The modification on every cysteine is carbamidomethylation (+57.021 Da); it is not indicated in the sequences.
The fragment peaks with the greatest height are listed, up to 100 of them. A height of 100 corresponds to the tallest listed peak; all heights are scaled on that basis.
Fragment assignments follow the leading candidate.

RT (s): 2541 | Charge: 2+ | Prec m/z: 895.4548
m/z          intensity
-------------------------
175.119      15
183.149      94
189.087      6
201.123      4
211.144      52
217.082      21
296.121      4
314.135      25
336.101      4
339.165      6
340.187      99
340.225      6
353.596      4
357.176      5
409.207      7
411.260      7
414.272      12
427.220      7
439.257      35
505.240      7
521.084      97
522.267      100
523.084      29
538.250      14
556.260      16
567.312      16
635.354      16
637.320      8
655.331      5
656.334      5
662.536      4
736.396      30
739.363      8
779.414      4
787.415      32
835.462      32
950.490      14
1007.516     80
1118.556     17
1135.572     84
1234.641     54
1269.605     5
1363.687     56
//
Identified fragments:
m/z 175.119: y1
m/z 522.267: y4
m/z 635.354: y5
m/z 736.396: y6
m/z 835.462: y7
m/z 950.490: y8
m/z 1007.516: y9
m/z 1135.572: y10
m/z 1234.641: y11
m/z 1363.687: y12
m/z 787.415: y14^2+
m/z 217.082: b2
m/z 314.135: b3
m/z 427.220: b4
m/z 556.260: b5
m/z 655.331: b6
m/z 505.240: y4-NH3
m/z 1118.556: y10-NH3
m/z 296.121: b3-H2O
m/z 409.207: b4-H2O
m/z 538.250: b5-H2O
m/z 637.320: b6-H2O
m/z 189.087: a2
m/z 183.149: internal PI-CO
m/z 201.123: internal VT
m/z 211.144: internal PI
m/z 339.165: internal EVQ-H2O
m/z 340.187: internal EPI
m/z 357.176: internal EVQ
m/z 411.260: internal VTLP
m/z 439.257: internal PIEV
m/z 567.312: internal PIEVQ
Sequence: SEPIEVQGDVTLPSYR
ID confidence: firm, 99%
Modified residues: none; Intensity explained: 84%; Bond coverage: 12 of 15; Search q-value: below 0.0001; Protein's organism: Caulobacter vibrioides; Observed mass: 1788.895 Da; Order not shown by the fragments: S1-E2, P13-Y15

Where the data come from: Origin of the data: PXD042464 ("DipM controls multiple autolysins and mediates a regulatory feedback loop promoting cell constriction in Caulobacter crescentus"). Source organism: Caulobacter vibrioides. Conditions of this sample: strain: NA1000 derivative; material: cells; extract: anti-FLAG co-immunoprecipitation after formaldehyde crosslinking. Protease: trypsin. These are HCD spectra acquired on Q Exactive Plus.